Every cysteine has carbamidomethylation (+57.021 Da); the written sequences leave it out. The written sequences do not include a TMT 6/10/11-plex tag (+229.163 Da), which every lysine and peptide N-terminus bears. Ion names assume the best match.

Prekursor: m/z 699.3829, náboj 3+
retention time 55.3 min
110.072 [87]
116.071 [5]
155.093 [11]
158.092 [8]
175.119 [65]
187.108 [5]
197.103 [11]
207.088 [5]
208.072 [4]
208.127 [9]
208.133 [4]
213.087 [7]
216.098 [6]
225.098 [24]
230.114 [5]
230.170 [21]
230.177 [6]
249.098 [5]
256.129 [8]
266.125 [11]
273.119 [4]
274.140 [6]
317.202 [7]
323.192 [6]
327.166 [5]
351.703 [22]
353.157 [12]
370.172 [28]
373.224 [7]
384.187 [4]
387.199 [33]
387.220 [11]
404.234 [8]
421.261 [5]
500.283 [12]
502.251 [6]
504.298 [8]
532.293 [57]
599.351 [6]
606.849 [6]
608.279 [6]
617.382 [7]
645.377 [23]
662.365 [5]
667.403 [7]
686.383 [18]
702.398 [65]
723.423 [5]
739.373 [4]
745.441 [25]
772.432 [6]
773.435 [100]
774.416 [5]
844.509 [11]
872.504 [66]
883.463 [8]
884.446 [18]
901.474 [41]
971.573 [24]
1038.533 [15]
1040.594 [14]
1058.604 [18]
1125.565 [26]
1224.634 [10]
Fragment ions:
y1 175.12
y3 387.20
y4 500.28
y5 599.35
y6 686.38
y8 901.47
y9 1038.53
y10 1125.57
y11 1224.63
b1 317.20
b2 404.23
b3 532.29
b4 645.38
b5 702.40
b6 773.44
b7 872.50
b8 971.57
b9 1058.60
b11(2+) 662.37
y1-NH3 158.09
y2-NH3 273.12
y3-NH3 370.17
y8-H2O 883.46
y8-NH3 884.45
y15-NH3(2+) 774.42
b9-H2O 1040.59
a3 504.30
a4 617.38
a6 745.44
a7 844.51
internal-VS 187.11
internal-SH-CO 197.10
internal-SH-H2O 207.09
internal-PD 213.09
internal-SQ 216.10
internal-SH 225.10
internal-SSV-H2O 256.13
internal-HQ 266.13
internal-SSV 274.14
internal-SHQ 353.16
imm. H 110.07
tag ion 230.17
Putative IDs:
1. SSQIGAVVSHQSSVIPDR (0.99)
Modifications: only the fixed ones
Bonds covered: 16 of 17
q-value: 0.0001
Protein: Pyridoxine-5'-phosphate oxidase (PNPO, Q9NVS9)
Position in protein: 164-181
Organism: Homo sapiens
Observed mass: 2095.127 Da
Order taken from the database: P16-D17

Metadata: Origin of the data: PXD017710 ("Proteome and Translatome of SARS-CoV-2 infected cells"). Organism: Homo sapiens. Protease for the digest: trypsin. For these measurements the instrument was Q Exactive HF and fragmentation was done by HCD.